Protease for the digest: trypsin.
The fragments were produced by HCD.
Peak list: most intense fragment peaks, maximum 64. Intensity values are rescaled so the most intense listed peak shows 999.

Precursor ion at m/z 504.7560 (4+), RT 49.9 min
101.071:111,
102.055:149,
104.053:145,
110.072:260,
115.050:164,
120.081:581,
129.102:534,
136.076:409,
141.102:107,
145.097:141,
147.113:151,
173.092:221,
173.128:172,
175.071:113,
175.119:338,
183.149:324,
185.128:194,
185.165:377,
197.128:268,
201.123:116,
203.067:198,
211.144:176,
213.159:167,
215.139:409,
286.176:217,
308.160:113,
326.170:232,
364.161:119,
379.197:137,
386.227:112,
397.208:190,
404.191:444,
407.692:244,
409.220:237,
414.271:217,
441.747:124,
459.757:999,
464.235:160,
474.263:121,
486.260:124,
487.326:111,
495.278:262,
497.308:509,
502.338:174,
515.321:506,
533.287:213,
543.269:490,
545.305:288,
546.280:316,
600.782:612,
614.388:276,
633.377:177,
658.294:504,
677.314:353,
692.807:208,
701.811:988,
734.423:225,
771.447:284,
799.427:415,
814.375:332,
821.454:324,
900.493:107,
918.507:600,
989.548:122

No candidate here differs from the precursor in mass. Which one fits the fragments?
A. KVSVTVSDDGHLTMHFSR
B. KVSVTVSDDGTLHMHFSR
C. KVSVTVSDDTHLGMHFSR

Candidate B: KVSVTVSDDGTLHMHFSR. Match counts for b and y ions: 11 for A, 14 for B and 11 for C.

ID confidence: 99%
Interpreted peaks:
mz,ion
104.053,imm(M)
110.072,imm(H)
120.081,imm(F)
173.128,VT-CO internal
175.071,SD-CO internal
175.119,y1
197.128,TL-H2O internal
201.123,VT internal
203.067,SD internal
211.144,b2-NH3
215.139,TL internal
286.176,VSV internal
407.692,y6²⁺
409.220,y3
414.271,b4
464.235,y7²⁺
487.326,a5
497.308,b5-H2O
515.321,b5
543.269,y9²⁺
546.280,y4
600.782,y10²⁺
614.388,b6
658.294,y11²⁺
677.314,y5
692.807,y12-H2O²⁺
701.811,y12²⁺
799.427,b8-NH3
814.375,y6